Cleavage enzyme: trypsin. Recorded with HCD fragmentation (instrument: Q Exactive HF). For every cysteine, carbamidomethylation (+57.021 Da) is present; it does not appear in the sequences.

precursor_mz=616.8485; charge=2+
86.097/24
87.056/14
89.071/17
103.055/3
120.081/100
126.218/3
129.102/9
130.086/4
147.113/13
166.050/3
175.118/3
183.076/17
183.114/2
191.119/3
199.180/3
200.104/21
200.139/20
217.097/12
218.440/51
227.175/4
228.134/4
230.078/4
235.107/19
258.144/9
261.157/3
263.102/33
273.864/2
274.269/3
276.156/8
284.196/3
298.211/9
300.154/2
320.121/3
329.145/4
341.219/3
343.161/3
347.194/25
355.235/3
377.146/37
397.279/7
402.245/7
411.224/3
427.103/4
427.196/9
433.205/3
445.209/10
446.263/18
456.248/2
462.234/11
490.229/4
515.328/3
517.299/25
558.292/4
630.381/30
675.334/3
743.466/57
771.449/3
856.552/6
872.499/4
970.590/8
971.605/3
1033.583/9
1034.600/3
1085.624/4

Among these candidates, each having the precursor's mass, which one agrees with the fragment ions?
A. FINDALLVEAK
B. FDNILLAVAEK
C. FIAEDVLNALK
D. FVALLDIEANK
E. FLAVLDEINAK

(B)
Per candidate, the matched b and y ions number 7 for A, 13 for B, 4 for C, 3 for D and 3 for E.

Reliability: almost certain, 99%
What each peak is: immonium L/I = 86.097; immonium N = 87.056; immonium F = 120.081; y1-H2O = 129.102; y1-NH3 = 130.086; y1 = 147.113; int IL-CO = 199.180; int NI-CO = 200.139; int IL = 227.175; int NI = 228.134; int DN = 230.078; a2 = 235.107; y2-H2O = 258.144; b2 = 263.102; y2 = 276.156; int LAV = 284.196; int LLA = 298.211; int VAE = 300.154; int NIL = 341.219; int DNI = 343.161; y3 = 347.194; int LAVA = 355.235; b3 = 377.146; int LLAV = 397.279; y4 = 446.263; int DNIL = 456.248; a4 = 462.234; b4 = 490.229; y5 = 517.299; y6 = 630.381; y7 = 743.466; y8 = 856.552; y9 = 970.590; y10 = 1085.624